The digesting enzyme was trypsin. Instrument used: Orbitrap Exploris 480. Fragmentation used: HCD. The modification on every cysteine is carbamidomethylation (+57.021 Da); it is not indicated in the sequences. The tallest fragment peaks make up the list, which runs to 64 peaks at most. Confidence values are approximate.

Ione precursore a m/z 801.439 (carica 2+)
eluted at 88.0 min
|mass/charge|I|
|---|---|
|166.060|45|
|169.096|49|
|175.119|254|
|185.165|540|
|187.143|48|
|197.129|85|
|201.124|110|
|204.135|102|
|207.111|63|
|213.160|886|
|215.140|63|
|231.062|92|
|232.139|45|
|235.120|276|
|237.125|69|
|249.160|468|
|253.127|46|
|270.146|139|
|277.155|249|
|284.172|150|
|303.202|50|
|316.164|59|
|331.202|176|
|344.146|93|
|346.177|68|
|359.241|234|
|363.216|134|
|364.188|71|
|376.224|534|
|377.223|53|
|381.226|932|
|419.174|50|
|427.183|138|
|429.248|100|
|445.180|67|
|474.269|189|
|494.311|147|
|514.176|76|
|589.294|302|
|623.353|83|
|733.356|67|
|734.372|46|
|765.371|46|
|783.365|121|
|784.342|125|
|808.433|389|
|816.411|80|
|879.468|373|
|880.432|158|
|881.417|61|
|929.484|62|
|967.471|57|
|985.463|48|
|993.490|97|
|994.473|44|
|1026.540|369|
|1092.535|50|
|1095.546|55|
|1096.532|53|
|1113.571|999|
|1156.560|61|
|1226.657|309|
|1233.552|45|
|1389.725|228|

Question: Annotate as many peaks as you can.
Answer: 185.165 a2 | 201.124 int. IS | 213.160 b2 | 235.120 int. PH | 249.160 int. LY-28 | 277.155 int. LY | 284.172 y2 | 346.177 int. YIS-18 | 363.216 y3-18 | 364.188 int. YIS | 376.224 b3 | 381.226 y3 | 494.311 y4 | 623.353 y5 | 808.433 y7 | 879.468 y8 | 1026.540 y9 | 1113.571 y10 | 1226.657 y11 | 1389.725 y12

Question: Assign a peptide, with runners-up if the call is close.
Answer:
1) VLYISFAGQELPHK: almost certain, 99%

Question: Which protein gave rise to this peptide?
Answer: Uncharacterized protein (101737963, A0A8R2ANB9), residues 229 to 242.

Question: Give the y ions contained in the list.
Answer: y2, y3, y4, y5, y7, y8, y9, y10, y11 and y12.

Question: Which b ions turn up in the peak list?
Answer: b2 and b3.